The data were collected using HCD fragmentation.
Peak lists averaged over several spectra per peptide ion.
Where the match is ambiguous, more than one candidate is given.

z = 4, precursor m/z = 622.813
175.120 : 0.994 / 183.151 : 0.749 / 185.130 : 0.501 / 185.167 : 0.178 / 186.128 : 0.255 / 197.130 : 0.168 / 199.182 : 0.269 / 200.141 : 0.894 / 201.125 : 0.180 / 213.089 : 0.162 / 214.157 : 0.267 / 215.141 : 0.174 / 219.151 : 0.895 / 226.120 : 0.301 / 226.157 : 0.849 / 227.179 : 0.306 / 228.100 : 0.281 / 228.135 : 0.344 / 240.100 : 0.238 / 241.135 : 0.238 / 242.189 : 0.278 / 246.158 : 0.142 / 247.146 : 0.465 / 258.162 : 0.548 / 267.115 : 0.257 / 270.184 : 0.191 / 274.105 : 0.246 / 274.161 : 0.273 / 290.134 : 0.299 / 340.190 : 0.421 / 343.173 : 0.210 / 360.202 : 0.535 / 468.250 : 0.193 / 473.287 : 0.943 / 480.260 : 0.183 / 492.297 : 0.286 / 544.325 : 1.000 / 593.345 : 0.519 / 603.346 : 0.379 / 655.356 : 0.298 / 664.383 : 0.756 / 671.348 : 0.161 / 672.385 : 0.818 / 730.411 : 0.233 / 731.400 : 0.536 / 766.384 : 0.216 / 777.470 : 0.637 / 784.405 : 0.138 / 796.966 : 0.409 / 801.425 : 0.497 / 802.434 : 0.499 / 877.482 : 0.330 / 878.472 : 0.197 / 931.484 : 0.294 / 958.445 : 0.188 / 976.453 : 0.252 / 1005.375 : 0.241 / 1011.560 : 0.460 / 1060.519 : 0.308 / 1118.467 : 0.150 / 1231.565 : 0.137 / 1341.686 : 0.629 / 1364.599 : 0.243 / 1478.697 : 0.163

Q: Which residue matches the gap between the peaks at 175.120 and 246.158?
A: Observed 71.038, residue mass 71.037, matched to alanine (A).

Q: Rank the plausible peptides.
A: VFFTC[Carbamidomethyl]DSHEQLLPLEQAINAR
Estimated confidence: very strong
Other possibilities: n/a

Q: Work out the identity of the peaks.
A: 544.325 is y5 | 175.120 is y1 | 473.287 is y4 | 219.151 is a2 | 672.385 is y6 | 360.202 is y3 | 802.434 is y7 13C | 801.425 is y7 | 247.146 is b2 | 1011.560 is y9 | 340.190 is int(PLE) | 655.356 is y6-17 | 1364.599 is b11 | 343.173 is y3-17 | 468.250 is int(PLEQ) | 246.158 is y2 | 784.405 is y7-17

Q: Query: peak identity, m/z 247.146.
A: Peak m/z 247.146 -> b2: the first 2 residues (VF), charge 1+.

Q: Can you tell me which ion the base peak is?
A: You are looking at y5 at m/z 544.325, which corresponds to the last 5 residues (AINAR), charge 1+.